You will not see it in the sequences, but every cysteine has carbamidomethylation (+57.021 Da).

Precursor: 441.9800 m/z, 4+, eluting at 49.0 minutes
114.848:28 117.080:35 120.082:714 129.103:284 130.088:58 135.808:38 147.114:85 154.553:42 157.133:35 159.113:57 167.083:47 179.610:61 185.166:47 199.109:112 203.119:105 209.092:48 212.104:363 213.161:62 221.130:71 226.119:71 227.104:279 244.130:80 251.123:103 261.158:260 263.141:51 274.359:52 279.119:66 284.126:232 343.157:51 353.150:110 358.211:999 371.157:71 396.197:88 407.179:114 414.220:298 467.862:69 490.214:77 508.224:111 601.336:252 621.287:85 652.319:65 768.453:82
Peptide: FMQTFVLAPEGSVPNK - 90%
Modified residues: none
Chemical formula: C81H125N19O23S
Precursor mass error: -0.4 ppm
Explained intensity: 80%
Bonds covered: 8 of 15
Taxon: Homo sapiens
Neutral mass: 1763.891 Da
Residues the ladder does not order: F1-M2, F5-A8, P9-E10, G11-V13
Peak annotations: y1 +K (147.114); y2 +N (261.158); y3 +P (358.211); y3 2+ (179.610); y6 +GSV (601.336); y8 2+ +PE (414.220); b2 +FM (279.119); b3 +Q (407.179); b4 +T (508.224); y1-H2O (129.103); y1-NH3 (130.088); y2-NH3 (244.130); b4-H2O (490.214); a2 (251.123); int(VL-CO) (185.166); int(PE-CO) (199.109); int(PE-H2O) (209.092); int(PN) (212.104); int(VL) (213.161); int(PE) (227.104); int(PEG) (284.126); int(PEGS) (371.157); immonium F (120.082)

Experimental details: Origin (species): Homo sapiens. enzyme=trypsin. The spectra were recorded with HCD fragmentation.